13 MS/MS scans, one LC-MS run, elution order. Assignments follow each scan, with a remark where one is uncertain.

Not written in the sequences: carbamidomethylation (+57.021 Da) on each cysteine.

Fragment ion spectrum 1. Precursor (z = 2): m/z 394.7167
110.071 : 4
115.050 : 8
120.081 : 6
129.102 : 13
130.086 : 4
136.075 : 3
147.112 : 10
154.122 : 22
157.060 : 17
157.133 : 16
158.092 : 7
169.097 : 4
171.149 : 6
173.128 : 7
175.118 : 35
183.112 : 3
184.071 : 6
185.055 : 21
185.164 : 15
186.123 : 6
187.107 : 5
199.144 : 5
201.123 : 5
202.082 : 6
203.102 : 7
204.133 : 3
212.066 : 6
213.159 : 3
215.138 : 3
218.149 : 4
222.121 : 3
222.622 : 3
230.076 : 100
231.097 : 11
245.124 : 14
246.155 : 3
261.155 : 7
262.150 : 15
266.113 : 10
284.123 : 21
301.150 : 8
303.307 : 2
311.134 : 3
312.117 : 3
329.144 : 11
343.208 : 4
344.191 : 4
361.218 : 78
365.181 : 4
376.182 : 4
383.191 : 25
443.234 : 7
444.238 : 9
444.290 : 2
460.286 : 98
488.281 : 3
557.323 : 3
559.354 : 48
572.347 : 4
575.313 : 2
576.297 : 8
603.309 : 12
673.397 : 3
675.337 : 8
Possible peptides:
1. N(deam)NVVVSR (probable, 90%)
2. NN(deam)VVVSR (unlikely, 5%)
Explained intensity: 58%
Measured neutral mass: 787.419 Da
Identified fragments under the best match:
110.071 : 4 <unassigned>
115.050 : 8 <unassigned>
120.081 : 6 <unassigned>
129.102 : 13 <unassigned>
130.086 : 4 <unassigned>
136.075 : 3 <unassigned>
147.112 : 10 <unassigned>
154.122 : 22 <unassigned>
157.060 : 17 <unassigned>
157.133 : 16 <unassigned>
158.092 : 7 <y1-NH3>
169.097 : 4 <internal VS-H2O>
171.149 : 6 <internal VV-CO>
173.128 : 7 <unassigned>
175.118 : 35 <y1>
183.112 : 3 <unassigned>
184.071 : 6 <unassigned>
185.055 : 21 <unassigned>
185.164 : 15 <unassigned>
186.123 : 6 <unassigned>
187.107 : 5 <internal VS>
199.144 : 5 <internal VV>
201.123 : 5 <unassigned>
202.082 : 6 <a2>
203.102 : 7 <unassigned>
204.133 : 3 <unassigned>
212.066 : 6 <b2-H2O>
213.159 : 3 <unassigned>
215.138 : 3 <unassigned>
218.149 : 4 <unassigned>
222.121 : 3 <unassigned>
222.622 : 3 <unassigned>
230.076 : 100 <b2>
231.097 : 11 <unassigned>
245.124 : 14 <y2-NH3>
246.155 : 3 <unassigned>
261.155 : 7 <unassigned>
262.150 : 15 <y2>
266.113 : 10 <unassigned>
284.123 : 21 <unassigned>
301.150 : 8 <a3>
303.307 : 2 <unassigned>
311.134 : 3 <b3-H2O>
312.117 : 3 <b3-NH3>
329.144 : 11 <b3>
343.208 : 4 <y3-H2O>
344.191 : 4 <y3-NH3>
361.218 : 78 <y3>
365.181 : 4 <unassigned>
376.182 : 4 <unassigned>
383.191 : 25 <unassigned>
443.234 : 7 <unassigned>
444.238 : 9 <unassigned>
444.290 : 2 <unassigned>
460.286 : 98 <y4>
488.281 : 3 <unassigned>
557.323 : 3 <unassigned>
559.354 : 48 <y5>
572.347 : 4 <unassigned>
575.313 : 2 <unassigned>
576.297 : 8 <unassigned>
603.309 : 12 <unassigned>
673.397 : 3 <y6>
675.337 : 8 <unassigned>

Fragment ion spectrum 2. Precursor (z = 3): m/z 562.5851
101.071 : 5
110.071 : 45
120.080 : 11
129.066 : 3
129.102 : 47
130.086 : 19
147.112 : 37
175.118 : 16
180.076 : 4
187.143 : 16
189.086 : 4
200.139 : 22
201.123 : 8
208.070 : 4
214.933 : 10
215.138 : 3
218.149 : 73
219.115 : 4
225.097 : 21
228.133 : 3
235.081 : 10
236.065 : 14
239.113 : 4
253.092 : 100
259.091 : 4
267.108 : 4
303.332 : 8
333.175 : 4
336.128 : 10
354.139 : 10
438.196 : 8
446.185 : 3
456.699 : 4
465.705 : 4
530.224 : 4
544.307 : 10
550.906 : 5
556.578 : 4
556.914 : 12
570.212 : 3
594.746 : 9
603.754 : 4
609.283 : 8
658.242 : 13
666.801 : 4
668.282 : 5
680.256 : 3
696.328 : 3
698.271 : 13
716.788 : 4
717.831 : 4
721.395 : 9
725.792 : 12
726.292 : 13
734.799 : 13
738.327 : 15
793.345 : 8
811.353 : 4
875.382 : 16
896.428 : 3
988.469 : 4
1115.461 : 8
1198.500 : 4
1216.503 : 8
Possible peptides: not identified
Measured neutral mass: 1684.733 Da

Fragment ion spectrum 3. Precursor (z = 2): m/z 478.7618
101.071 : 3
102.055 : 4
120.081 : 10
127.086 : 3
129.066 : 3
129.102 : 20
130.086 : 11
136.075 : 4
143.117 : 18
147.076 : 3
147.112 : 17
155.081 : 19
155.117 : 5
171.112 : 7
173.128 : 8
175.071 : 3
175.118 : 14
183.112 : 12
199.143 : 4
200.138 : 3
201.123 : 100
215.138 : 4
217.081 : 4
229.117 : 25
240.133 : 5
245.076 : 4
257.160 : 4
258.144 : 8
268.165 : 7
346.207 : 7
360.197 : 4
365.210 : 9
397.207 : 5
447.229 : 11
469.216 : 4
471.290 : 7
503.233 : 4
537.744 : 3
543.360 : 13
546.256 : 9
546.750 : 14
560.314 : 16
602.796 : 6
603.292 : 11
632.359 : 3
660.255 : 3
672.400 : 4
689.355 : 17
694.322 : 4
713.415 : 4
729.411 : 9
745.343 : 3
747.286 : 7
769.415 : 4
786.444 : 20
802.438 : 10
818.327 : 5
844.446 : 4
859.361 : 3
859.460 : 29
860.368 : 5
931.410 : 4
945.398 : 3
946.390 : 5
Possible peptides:
1. PGLELSGQR (confident, 99%)
Explained intensity: 26%
Measured neutral mass: 955.509 Da
Identified fragments:
101.071 : 3 <imm. Q>
102.055 : 4 <imm. E>
120.081 : 10 <unassigned>
127.086 : 3 <a2>
129.066 : 3 <unassigned>
129.102 : 20 <unassigned>
130.086 : 11 <unassigned>
136.075 : 4 <unassigned>
143.117 : 18 <unassigned>
147.076 : 3 <unassigned>
147.112 : 17 <unassigned>
155.081 : 19 <b2>
155.117 : 5 <unassigned>
171.112 : 7 <unassigned>
173.128 : 8 <unassigned>
175.071 : 3 <unassigned>
175.118 : 14 <y1>
183.112 : 12 <unassigned>
199.143 : 4 <unassigned>
200.138 : 3 <unassigned>
201.123 : 100 <unassigned>
215.138 : 4 <unassigned>
217.081 : 4 <unassigned>
229.117 : 25 <unassigned>
240.133 : 5 <internal LSG-H2O>
245.076 : 4 <unassigned>
257.160 : 4 <unassigned>
258.144 : 8 <internal LSG>
268.165 : 7 <b3>
346.207 : 7 <unassigned>
360.197 : 4 <y3>
365.210 : 9 <unassigned>
397.207 : 5 <b4>
447.229 : 11 <y4>
469.216 : 4 <unassigned>
471.290 : 7 <unassigned>
503.233 : 4 <unassigned>
537.744 : 3 <unassigned>
543.360 : 13 <unassigned>
546.256 : 9 <unassigned>
546.750 : 14 <unassigned>
560.314 : 16 <y5>
602.796 : 6 <unassigned>
603.292 : 11 <unassigned>
632.359 : 3 <unassigned>
660.255 : 3 <unassigned>
672.400 : 4 <unassigned>
689.355 : 17 <y6>
694.322 : 4 <unassigned>
713.415 : 4 <unassigned>
729.411 : 9 <unassigned>
745.343 : 3 <unassigned>
747.286 : 7 <unassigned>
769.415 : 4 <unassigned>
786.444 : 20 <unassigned>
802.438 : 10 <y7>
818.327 : 5 <unassigned>
844.446 : 4 <unassigned>
859.361 : 3 <unassigned>
859.460 : 29 <y8>
860.368 : 5 <unassigned>
931.410 : 4 <unassigned>
945.398 : 3 <unassigned>
946.390 : 5 <unassigned>

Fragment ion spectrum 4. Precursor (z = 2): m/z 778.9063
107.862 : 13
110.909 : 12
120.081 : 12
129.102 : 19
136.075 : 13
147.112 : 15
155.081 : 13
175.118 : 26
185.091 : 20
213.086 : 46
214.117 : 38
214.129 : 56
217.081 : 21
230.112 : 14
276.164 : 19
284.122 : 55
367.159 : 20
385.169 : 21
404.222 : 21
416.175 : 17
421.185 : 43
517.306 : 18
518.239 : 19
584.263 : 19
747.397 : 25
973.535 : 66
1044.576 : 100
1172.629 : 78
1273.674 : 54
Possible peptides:
1. DPATQANTQLLQSR(me) (likely, 70%)
Measured neutral mass: 1555.798 Da
Identified fragments:
107.862 : 13 <unassigned>
110.909 : 12 <unassigned>
120.081 : 12 <unassigned>
129.102 : 19 <unassigned>
136.075 : 13 <unassigned>
147.112 : 15 <unassigned>
155.081 : 13 <unassigned>
175.118 : 26 <unassigned>
185.091 : 20 <a2>
213.086 : 46 <b2>
214.117 : 38 <unassigned>
214.129 : 56 <unassigned>
217.081 : 21 <unassigned>
230.112 : 14 <internal TQ>
276.164 : 19 <y2>
284.122 : 55 <b3>
367.159 : 20 <b4-H2O>
385.169 : 21 <b4>
404.222 : 21 <y3>
416.175 : 17 <unassigned>
421.185 : 43 <unassigned>
517.306 : 18 <y4>
518.239 : 19 <unassigned>
584.263 : 19 <b6>
747.397 : 25 <unassigned>
973.535 : 66 <y8>
1044.576 : 100 <y9>
1172.629 : 78 <y10>
1273.674 : 54 <y11>

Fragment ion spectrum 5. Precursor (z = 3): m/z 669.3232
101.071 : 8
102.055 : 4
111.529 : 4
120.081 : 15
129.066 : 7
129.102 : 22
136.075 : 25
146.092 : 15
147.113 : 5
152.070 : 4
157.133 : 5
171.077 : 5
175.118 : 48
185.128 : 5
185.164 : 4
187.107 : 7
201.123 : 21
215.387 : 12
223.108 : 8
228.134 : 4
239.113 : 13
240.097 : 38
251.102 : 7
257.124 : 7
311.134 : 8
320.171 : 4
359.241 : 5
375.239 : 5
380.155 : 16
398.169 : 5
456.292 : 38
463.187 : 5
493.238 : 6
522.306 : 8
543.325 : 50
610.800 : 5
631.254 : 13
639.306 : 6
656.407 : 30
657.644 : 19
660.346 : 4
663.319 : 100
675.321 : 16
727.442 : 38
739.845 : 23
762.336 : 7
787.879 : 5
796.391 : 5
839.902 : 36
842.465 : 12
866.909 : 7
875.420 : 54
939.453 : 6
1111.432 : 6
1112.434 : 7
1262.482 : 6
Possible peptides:
1. QQASLEEQNNDALSPAIR with a sodium ion in place of a proton (+21.982 Da); the site is not settled (probable, 90%)
Measured neutral mass: 2004.948 Da
Identified fragments:
101.071 : 8 <a1>
102.055 : 4 <imm. E>
111.529 : 4 <unassigned>
120.081 : 15 <unassigned>
129.066 : 7 <unassigned>
129.102 : 22 <unassigned>
136.075 : 25 <unassigned>
146.092 : 15 <unassigned>
147.113 : 5 <unassigned>
152.070 : 4 <unassigned>
157.133 : 5 <internal AL-CO>
171.077 : 5 <unassigned>
175.118 : 48 <y1>
185.128 : 5 <internal AL>
185.164 : 4 <unassigned>
187.107 : 7 <unassigned>
201.123 : 21 <internal SL>
215.387 : 12 <unassigned>
223.108 : 8 <unassigned>
228.134 : 4 <unassigned>
239.113 : 13 <b2-H2O>
240.097 : 38 <b2-NH3>
251.102 : 7 <unassigned>
257.124 : 7 <b2>
311.134 : 8 <b3-NH3>
320.171 : 4 <unassigned>
359.241 : 5 <y3>
375.239 : 5 <unassigned>
380.155 : 16 <unassigned>
398.169 : 5 <b4-NH3>
456.292 : 38 <y4>
463.187 : 5 <unassigned>
493.238 : 6 <unassigned>
522.306 : 8 <unassigned>
543.325 : 50 <y5>
610.800 : 5 <unassigned>
631.254 : 13 <unassigned>
639.306 : 6 <b6-H2O>
656.407 : 30 <y6>
657.644 : 19 <unassigned>
660.346 : 4 <unassigned>
663.319 : 100 <precursor-H2O³⁺>
675.321 : 16 <y12²⁺>
727.442 : 38 <y7>
739.845 : 23 <y13²⁺>
762.336 : 7 <unassigned>
787.879 : 5 <y14-NH3²⁺>
796.391 : 5 <y14²⁺>
839.902 : 36 <y15²⁺>
842.465 : 12 <y8>
866.909 : 7 <y16-NH3²⁺>
875.420 : 54 <y16²⁺>
939.453 : 6 <y17²⁺>
1111.432 : 6 <unassigned>
1112.434 : 7 <unassigned>
1262.482 : 6 <b11-NH3>

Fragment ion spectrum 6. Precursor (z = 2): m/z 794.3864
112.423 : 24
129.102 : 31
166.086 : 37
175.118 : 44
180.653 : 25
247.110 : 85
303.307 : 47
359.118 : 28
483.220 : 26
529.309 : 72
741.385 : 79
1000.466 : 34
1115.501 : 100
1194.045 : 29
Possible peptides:
1. VM(ox)ILDSGDPN(deam)GPLSR (probable, 90%)
Explained intensity: 63%
Measured neutral mass: 1586.758 Da
Identified fragments:
112.423 : 24 <unassigned>
129.102 : 31 <unassigned>
166.086 : 37 <unassigned>
175.118 : 44 <y1>
180.653 : 25 <unassigned>
247.110 : 85 <b2>
303.307 : 47 <unassigned>
359.118 : 28 <unassigned>
483.220 : 26 <unassigned>
529.309 : 72 <y5>
741.385 : 79 <y7>
1000.466 : 34 <y10>
1115.501 : 100 <y11>
1194.045 : 29 <unassigned>

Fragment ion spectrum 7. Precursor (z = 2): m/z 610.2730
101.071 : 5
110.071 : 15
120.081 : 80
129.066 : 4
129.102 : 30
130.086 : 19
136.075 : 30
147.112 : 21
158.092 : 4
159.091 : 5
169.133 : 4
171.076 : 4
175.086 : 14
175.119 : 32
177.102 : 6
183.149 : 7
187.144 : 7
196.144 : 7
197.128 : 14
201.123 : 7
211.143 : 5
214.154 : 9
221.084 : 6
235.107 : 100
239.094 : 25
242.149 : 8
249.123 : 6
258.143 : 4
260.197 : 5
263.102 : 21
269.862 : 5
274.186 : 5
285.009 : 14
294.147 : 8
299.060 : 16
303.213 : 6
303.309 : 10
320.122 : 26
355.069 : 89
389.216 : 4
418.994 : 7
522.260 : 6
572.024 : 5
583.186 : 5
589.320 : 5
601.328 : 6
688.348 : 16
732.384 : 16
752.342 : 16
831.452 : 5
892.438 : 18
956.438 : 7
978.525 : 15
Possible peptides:
1. DFGFTEVEM(ox)K at M+1 (confident, 99%)
Explained intensity: 45%
Measured neutral mass: 1218.531 Da (M+1 peak)
Identified fragments:
101.071 : 5 <unassigned>
110.071 : 15 <unassigned>
120.081 : 80 <imm. F>
129.066 : 4 <unassigned>
129.102 : 30 <y1-H2O>
130.086 : 19 <y1-NH3>
136.075 : 30 <unassigned>
147.112 : 21 <y1>
158.092 : 4 <unassigned>
159.091 : 5 <unassigned>
169.133 : 4 <unassigned>
171.076 : 4 <unassigned>
175.086 : 14 <unassigned>
175.119 : 32 <unassigned>
177.102 : 6 <unassigned>
183.149 : 7 <unassigned>
187.144 : 7 <unassigned>
196.144 : 7 <unassigned>
197.128 : 14 <unassigned>
201.123 : 7 <unassigned>
211.143 : 5 <unassigned>
214.154 : 9 <unassigned>
221.084 : 6 <unassigned>
235.107 : 100 <a2>
239.094 : 25 <unassigned>
242.149 : 8 <unassigned>
249.123 : 6 <unassigned>
258.143 : 4 <unassigned>
260.197 : 5 <unassigned>
263.102 : 21 <b2>
269.862 : 5 <unassigned>
274.186 : 5 <unassigned>
285.009 : 14 <unassigned>
294.147 : 8 <y2>
299.060 : 16 <unassigned>
303.213 : 6 <unassigned>
303.309 : 10 <unassigned>
320.122 : 26 <b3>
355.069 : 89 <unassigned>
389.216 : 4 <unassigned>
418.994 : 7 <unassigned>
522.260 : 6 <y4>
572.024 : 5 <unassigned>
583.186 : 5 <unassigned>
589.320 : 5 <unassigned>
601.328 : 6 <unassigned>
688.348 : 16 <y6-CH4SO>
732.384 : 16 <unassigned>
752.342 : 16 <y6>
831.452 : 5 <unassigned>
892.438 : 18 <y8-CH4SO>
956.438 : 7 <y8>
978.525 : 15 <unassigned>

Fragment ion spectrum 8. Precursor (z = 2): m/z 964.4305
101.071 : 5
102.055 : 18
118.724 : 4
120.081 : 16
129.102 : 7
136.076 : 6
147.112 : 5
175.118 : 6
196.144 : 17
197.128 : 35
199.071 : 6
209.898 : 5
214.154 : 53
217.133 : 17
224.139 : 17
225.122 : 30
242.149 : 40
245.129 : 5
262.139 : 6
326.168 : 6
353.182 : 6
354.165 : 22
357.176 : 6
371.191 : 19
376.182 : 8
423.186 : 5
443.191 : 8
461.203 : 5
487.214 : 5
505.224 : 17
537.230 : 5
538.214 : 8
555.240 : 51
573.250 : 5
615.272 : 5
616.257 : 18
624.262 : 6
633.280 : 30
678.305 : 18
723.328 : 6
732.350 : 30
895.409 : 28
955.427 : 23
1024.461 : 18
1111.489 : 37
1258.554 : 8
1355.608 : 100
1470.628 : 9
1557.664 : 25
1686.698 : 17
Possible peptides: no reliable match
Measured neutral mass: 1926.846 Da

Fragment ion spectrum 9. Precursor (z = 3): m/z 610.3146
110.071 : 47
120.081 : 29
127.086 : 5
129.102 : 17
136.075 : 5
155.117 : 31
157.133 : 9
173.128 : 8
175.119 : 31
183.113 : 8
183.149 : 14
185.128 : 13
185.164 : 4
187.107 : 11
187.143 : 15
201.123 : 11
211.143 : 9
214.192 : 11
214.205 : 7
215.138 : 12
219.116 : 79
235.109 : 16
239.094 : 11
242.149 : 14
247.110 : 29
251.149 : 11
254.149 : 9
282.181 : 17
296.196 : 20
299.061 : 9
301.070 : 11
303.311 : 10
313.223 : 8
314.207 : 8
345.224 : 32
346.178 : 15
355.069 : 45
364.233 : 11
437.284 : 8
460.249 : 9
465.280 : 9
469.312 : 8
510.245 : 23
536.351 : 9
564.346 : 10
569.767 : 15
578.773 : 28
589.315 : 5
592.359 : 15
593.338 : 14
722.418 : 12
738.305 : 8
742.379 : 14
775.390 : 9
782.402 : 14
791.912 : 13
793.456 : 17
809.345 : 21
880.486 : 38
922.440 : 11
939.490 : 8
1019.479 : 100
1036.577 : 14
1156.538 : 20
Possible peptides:
1. M(ox)VVTLIHPIAM(diox)DDGLR (probable, 90%)
Explained intensity: 60%
Measured neutral mass: 1827.922 Da
Identified fragments:
110.071 : 47 <imm. H>
120.081 : 29 <unassigned>
127.086 : 5 <unassigned>
129.102 : 17 <unassigned>
136.075 : 5 <unassigned>
155.117 : 31 <unassigned>
157.133 : 9 <internal IA-CO>
173.128 : 8 <internal VT-CO>
175.119 : 31 <y1>
183.113 : 8 <b2-CH4SO>
183.149 : 14 <internal PI-CO>
185.128 : 13 <internal IA>
185.164 : 4 <unassigned>
187.107 : 11 <unassigned>
187.143 : 15 <internal TL-CO>
201.123 : 11 <internal VT>
211.143 : 9 <internal PI>
214.192 : 11 <unassigned>
214.205 : 7 <unassigned>
215.138 : 12 <internal TL>
219.116 : 79 <a2>
235.109 : 16 <unassigned>
239.094 : 11 <unassigned>
242.149 : 14 <unassigned>
247.110 : 29 <b2>
251.149 : 11 <internal IH>
254.149 : 9 <unassigned>
282.181 : 17 <b3-CH4SO>
296.196 : 20 <internal VTL-H2O>
299.061 : 9 <unassigned>
301.070 : 11 <unassigned>
303.311 : 10 <unassigned>
313.223 : 8 <unassigned>
314.207 : 8 <internal VTL>
345.224 : 32 <y3>
346.178 : 15 <b3>
355.069 : 45 <unassigned>
364.233 : 11 <internal LIH>
437.284 : 8 <unassigned>
460.249 : 9 <y4>
465.280 : 9 <internal TLIH>
469.312 : 8 <unassigned>
510.245 : 23 <y9²⁺>
536.351 : 9 <unassigned>
564.346 : 10 <unassigned>
569.767 : 15 <y10-H2O²⁺>
578.773 : 28 <y10²⁺>
589.315 : 5 <unassigned>
592.359 : 15 <unassigned>
593.338 : 14 <unassigned>
722.418 : 12 <unassigned>
738.305 : 8 <y6>
742.379 : 14 <y13²⁺>
775.390 : 9 <unassigned>
782.402 : 14 <unassigned>
791.912 : 13 <y14²⁺>
793.456 : 17 <unassigned>
809.345 : 21 <y7>
880.486 : 38 <unassigned>
922.440 : 11 <unassigned>
939.490 : 8 <unassigned>
1019.479 : 100 <y9>
1036.577 : 14 <unassigned>
1156.538 : 20 <y10>

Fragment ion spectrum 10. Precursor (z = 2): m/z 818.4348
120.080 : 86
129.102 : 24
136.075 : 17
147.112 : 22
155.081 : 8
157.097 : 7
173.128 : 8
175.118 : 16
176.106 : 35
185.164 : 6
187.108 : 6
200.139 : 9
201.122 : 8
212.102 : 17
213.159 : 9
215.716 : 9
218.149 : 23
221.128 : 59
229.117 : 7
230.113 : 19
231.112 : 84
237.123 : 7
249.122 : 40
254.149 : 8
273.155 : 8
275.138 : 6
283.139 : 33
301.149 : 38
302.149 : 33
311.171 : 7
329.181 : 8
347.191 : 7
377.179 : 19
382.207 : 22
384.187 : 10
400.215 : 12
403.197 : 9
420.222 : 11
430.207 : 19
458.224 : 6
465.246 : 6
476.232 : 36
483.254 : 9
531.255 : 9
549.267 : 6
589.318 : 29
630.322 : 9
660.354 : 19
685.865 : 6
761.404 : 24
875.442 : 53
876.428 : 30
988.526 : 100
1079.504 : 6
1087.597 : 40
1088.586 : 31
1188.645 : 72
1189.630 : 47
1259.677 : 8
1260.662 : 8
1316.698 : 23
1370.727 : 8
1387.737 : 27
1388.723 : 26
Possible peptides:
1. FTAGATVINTAIEEAK (confident, 99%)
Explained intensity: 72%
Taxon: Stylophora pistillata
Measured neutral mass: 1634.855 Da
Identified fragments:
120.080 : 86 <imm. F>
129.102 : 24 <y1-H2O>
136.075 : 17 <unassigned>
147.112 : 22 <y1>
155.081 : 8 <unassigned>
157.097 : 7 <unassigned>
173.128 : 8 <unassigned>
175.118 : 16 <unassigned>
176.106 : 35 <unassigned>
185.164 : 6 <internal VI-CO>
187.108 : 6 <unassigned>
200.139 : 9 <y2-H2O>
201.122 : 8 <y2-NH3>
212.102 : 17 <internal TAG-H2O>
213.159 : 9 <internal VI>
215.716 : 9 <unassigned>
218.149 : 23 <y2>
221.128 : 59 <a2>
229.117 : 7 <unassigned>
230.113 : 19 <internal TAG>
231.112 : 84 <b2-H2O>
237.123 : 7 <unassigned>
249.122 : 40 <b2>
254.149 : 8 <unassigned>
273.155 : 8 <unassigned>
275.138 : 6 <unassigned>
283.139 : 33 <unassigned>
301.149 : 38 <internal TAGA>
302.149 : 33 <b3-H2O>
311.171 : 7 <unassigned>
329.181 : 8 <y3-H2O>
347.191 : 7 <y3>
377.179 : 19 <b4>
382.207 : 22 <unassigned>
384.187 : 10 <unassigned>
400.215 : 12 <internal INTA>
403.197 : 9 <unassigned>
420.222 : 11 <unassigned>
430.207 : 19 <b5-H2O>
458.224 : 6 <y4-H2O>
465.246 : 6 <unassigned>
476.232 : 36 <y4>
483.254 : 9 <unassigned>
531.255 : 9 <b6-H2O>
549.267 : 6 <b6>
589.318 : 29 <y5>
630.322 : 9 <b7-H2O>
660.354 : 19 <y6>
685.865 : 6 <y14-NH3²⁺>
761.404 : 24 <y7>
875.442 : 53 <y8>
876.428 : 30 <unassigned>
988.526 : 100 <y9>
1079.504 : 6 <unassigned>
1087.597 : 40 <y10>
1088.586 : 31 <unassigned>
1188.645 : 72 <y11>
1189.630 : 47 <unassigned>
1259.677 : 8 <y12>
1260.662 : 8 <unassigned>
1316.698 : 23 <y13>
1370.727 : 8 <unassigned>
1387.737 : 27 <y14>
1388.723 : 26 <unassigned>

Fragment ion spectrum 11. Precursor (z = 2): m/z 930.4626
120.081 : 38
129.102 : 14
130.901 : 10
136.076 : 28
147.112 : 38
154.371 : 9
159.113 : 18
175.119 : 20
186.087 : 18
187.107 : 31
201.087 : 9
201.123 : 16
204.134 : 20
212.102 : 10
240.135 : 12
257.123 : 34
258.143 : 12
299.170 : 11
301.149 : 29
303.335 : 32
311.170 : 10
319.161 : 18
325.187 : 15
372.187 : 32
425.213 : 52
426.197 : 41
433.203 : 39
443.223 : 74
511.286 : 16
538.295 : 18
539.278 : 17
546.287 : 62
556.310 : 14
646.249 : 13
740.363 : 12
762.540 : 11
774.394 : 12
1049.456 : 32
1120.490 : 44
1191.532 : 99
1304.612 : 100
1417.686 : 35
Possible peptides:
1. SVANAIIAACDEVLNN(deam)GK (confident, 98%)
Explained intensity: 79%
Measured neutral mass: 1858.911 Da
Identified fragments:
120.081 : 38 <unassigned>
129.102 : 14 <y1-H2O>
130.901 : 10 <unassigned>
136.076 : 28 <unassigned>
147.112 : 38 <y1>
154.371 : 9 <unassigned>
159.113 : 18 <a2>
175.119 : 20 <unassigned>
186.087 : 18 <internal AN>
187.107 : 31 <b2>
201.087 : 9 <unassigned>
201.123 : 16 <unassigned>
204.134 : 20 <y2>
212.102 : 10 <unassigned>
240.135 : 12 <b3-H2O>
257.123 : 34 <internal ANA>
258.143 : 12 <b3>
299.170 : 11 <internal NAI>
301.149 : 29 <y3-H2O>
303.335 : 32 <unassigned>
311.170 : 10 <unassigned>
319.161 : 18 <y3>
325.187 : 15 <unassigned>
372.187 : 32 <b4>
425.213 : 52 <b5-H2O>
426.197 : 41 <b5-NH3>
433.203 : 39 <y4>
443.223 : 74 <b5>
511.286 : 16 <unassigned>
538.295 : 18 <b6-H2O>
539.278 : 17 <b6-NH3>
546.287 : 62 <y5>
556.310 : 14 <b6>
646.249 : 13 <unassigned>
740.363 : 12 <unassigned>
762.540 : 11 <unassigned>
774.394 : 12 <y7>
1049.456 : 32 <y9>
1120.490 : 44 <y10>
1191.532 : 99 <y11>
1304.612 : 100 <y12>
1417.686 : 35 <y13>

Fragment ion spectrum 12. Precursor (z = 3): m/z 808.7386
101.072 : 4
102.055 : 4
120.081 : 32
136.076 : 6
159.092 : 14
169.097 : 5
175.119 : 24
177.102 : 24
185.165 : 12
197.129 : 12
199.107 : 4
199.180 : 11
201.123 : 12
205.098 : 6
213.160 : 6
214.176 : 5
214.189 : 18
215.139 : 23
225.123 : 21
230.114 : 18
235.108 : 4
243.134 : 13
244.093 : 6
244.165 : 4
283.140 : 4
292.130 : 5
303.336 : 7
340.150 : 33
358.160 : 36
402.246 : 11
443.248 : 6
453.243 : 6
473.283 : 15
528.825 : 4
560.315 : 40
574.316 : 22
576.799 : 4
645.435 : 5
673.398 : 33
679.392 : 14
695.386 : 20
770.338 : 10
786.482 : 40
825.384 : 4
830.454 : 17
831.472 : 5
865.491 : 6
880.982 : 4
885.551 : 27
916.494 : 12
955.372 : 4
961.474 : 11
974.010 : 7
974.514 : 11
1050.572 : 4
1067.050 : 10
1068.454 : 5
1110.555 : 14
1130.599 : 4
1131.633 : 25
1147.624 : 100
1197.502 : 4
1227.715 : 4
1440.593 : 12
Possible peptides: no confident match
Measured neutral mass: 2423.194 Da

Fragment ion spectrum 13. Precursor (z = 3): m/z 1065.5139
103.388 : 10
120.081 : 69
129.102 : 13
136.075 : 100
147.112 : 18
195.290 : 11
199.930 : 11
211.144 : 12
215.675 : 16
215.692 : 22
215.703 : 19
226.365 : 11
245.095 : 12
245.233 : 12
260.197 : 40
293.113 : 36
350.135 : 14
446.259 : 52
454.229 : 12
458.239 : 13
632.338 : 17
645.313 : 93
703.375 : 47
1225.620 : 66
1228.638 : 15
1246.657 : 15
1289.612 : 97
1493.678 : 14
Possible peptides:
1. VGNSLVDAFTLQYYEGFPM(ox)DQVAWGEIK at M+1 (possible, 55%)
Measured neutral mass: 3193.520 Da (M+1 peak)
Identified fragments:
103.388 : 10 <unassigned>
120.081 : 69 <imm. F>
129.102 : 13 <a2>
136.075 : 100 <imm. Y>
147.112 : 18 <y1>
195.290 : 11 <unassigned>
199.930 : 11 <unassigned>
211.144 : 12 <unassigned>
215.675 : 16 <unassigned>
215.692 : 22 <unassigned>
215.703 : 19 <unassigned>
226.365 : 11 <unassigned>
245.095 : 12 <internal PM(ox)>
245.233 : 12 <unassigned>
260.197 : 40 <y2>
293.113 : 36 <internal YE>
350.135 : 14 <internal YEG>
446.259 : 52 <y4>
454.229 : 12 <b5-NH3>
458.239 : 13 <unassigned>
632.338 : 17 <y5>
645.313 : 93 <y11²⁺>
703.375 : 47 <y6>
1225.620 : 66 <y11-CH4SO>
1228.638 : 15 <unassigned>
1246.657 : 15 <unassigned>
1289.612 : 97 <y11>
1493.678 : 14 <unassigned>

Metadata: Proteolysis: trypsin. The instrument used was Q Exactive HF.